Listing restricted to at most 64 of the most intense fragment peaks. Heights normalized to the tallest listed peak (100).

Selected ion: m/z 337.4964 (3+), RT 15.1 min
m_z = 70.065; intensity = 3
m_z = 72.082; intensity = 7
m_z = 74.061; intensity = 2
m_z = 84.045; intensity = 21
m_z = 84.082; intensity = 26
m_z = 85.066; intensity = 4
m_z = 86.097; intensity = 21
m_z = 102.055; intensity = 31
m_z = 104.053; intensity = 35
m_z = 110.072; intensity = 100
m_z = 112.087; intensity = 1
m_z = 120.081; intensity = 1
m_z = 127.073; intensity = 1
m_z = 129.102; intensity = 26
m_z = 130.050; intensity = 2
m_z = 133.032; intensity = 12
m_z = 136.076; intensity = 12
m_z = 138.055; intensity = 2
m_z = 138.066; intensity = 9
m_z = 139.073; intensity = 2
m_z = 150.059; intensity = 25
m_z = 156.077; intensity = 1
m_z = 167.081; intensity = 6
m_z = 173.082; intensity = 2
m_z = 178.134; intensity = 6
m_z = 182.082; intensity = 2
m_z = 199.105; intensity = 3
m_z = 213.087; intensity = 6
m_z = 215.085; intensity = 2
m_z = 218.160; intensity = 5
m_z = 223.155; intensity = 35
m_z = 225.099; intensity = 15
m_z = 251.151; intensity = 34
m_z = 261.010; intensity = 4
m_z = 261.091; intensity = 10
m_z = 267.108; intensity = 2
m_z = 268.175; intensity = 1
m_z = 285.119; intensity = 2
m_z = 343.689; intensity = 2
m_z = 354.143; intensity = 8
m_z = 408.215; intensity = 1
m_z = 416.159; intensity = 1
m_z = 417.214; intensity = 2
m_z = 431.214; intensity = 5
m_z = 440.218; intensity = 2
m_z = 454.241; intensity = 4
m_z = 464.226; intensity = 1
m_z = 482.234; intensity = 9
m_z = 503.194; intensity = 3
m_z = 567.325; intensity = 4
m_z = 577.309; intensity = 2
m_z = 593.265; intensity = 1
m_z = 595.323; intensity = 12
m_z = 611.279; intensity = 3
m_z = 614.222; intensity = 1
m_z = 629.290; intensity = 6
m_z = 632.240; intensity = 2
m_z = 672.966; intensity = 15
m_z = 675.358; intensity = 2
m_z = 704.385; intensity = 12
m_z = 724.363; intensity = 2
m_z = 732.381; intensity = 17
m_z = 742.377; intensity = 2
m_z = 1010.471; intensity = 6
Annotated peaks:
immonium E-H2O: 84.05
immonium K-NH3: 84.08
immonium L/I: 86.10
immonium E: 102.06
immonium M: 104.05
immonium H: 110.07
y1: 150.06
a2: 223.16
SH internal: 225.10
b2: 251.15
y2-H2O: 261.09
HE internal: 267.11
ESH internal: 354.14
y3: 416.16
b7^2: 431.21
KESH internal: 482.23
y4: 503.19
a5: 567.33
b5-H2O: 577.31
b5: 595.32
y5-H2O: 614.22
y5: 632.24
a6: 704.39
b6: 732.38
parent: 1010.47
Peptide: HLKESHEM
Estimated confidence: 99%
Calculated monoisotopic mass: 1009.4651 Da
Bond coverage: 6 of 7
Protein match: Sperm-associated antigen 5 (SPAG5, Q96R06)

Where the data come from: Sample: Homo sapiens. Proteolytic digestion was not part of the sample preparation. MS/MS acquired on orbitrap.